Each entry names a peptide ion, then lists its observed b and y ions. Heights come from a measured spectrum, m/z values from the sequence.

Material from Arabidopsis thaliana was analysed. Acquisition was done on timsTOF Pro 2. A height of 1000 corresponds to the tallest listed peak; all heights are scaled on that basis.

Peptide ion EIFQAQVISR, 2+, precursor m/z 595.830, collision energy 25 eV
375.235	660 [y3]
390.202	802 [b3]
474.303	717 [y4]
602.362	915 [y5]
673.399	1000 [y6]
801.458	585 [y7]
816.425	236 [b7]
929.509	538 [b8]
948.526	623 [y8]

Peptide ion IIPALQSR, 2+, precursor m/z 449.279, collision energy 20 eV
262.151	340 [y2]
390.210	515 [y3]
503.294	495 [y4]
574.331	515 [y5]
671.383	1000 [y6]

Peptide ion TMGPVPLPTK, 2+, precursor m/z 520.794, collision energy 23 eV
345.213	268 [y3]
458.297	232 [y4]
486.238	292 [b5]
555.350	924 [y5]
654.419	430 [y6]
696.375	265 [b7]
751.471	271 [y7]
808.493	1000 [y8]
939.533	199 [y9]

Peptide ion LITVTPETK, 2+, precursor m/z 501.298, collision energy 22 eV
474.256	151 [y4]
528.339	233 [b5]
575.304	373 [y5]
674.372	239 [y6]
775.420	1000 [y7]
888.504	224 [y8]

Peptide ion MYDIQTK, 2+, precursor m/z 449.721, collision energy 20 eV
248.160	469 [y2]
376.219	591 [y3]
410.138	507 [b3]
489.303	272 [y4]
604.330	1000 [y5]
767.393	568 [y6]

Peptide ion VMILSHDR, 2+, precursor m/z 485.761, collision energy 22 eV
175.119	893 [y1]
344.200	1000 [b3]
457.284	396 [b4]
514.237	510 [y4]
627.321	537 [y5]
740.405	993 [y6]

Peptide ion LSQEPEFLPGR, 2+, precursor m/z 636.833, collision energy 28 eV
329.182	712 [b3]
329.193	904 [y3]
442.277	637 [y4]
458.225	630 [b4]
589.346	343 [y5]
718.388	199 [y6]
815.441	945 [y7]
944.472	130 [b8]
944.484	1000 [y8]
1072.542	527 [y9]

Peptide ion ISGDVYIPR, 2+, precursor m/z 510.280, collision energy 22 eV
272.172	674 [y2]
373.172	610 [b4]
548.319	750 [y4]
647.388	576 [y5]
762.414	523 [y6]
819.436	762 [y7]
906.468	1000 [y8]

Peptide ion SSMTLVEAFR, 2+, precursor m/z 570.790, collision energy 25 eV
322.187	747 [y2]
393.224	339 [y3]
407.159	1000 [b4]
520.244	569 [b5]
522.267	764 [y4]
621.336	500 [y5]
734.420	494 [y6]
835.467	385 [y7]
966.508	512 [y8]